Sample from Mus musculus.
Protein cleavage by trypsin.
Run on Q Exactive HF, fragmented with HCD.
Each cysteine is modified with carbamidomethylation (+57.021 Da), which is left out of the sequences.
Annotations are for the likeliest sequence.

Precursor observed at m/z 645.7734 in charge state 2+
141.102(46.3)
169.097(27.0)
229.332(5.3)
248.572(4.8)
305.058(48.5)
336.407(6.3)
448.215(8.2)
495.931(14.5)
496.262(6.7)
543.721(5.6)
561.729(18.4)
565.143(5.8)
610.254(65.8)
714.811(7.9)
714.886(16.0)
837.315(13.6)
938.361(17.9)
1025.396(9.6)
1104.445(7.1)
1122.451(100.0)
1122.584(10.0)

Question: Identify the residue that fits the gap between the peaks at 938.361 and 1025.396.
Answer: Subtraction gives 87.035, which matches the residue mass of serine (S) (87.032).

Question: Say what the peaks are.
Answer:
ion	m/z
y4	448.215
y8	837.315
y9 +T	938.361
y10 +S	1025.396
y11 +P	1122.451
y11++	561.729
y12++ +P	610.254
b2 +AP	169.097
y11-H2O	1104.445
a2	141.102

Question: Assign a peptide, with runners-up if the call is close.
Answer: APPSTGGCDESGR
ID confidence: very high
Other possibilities: none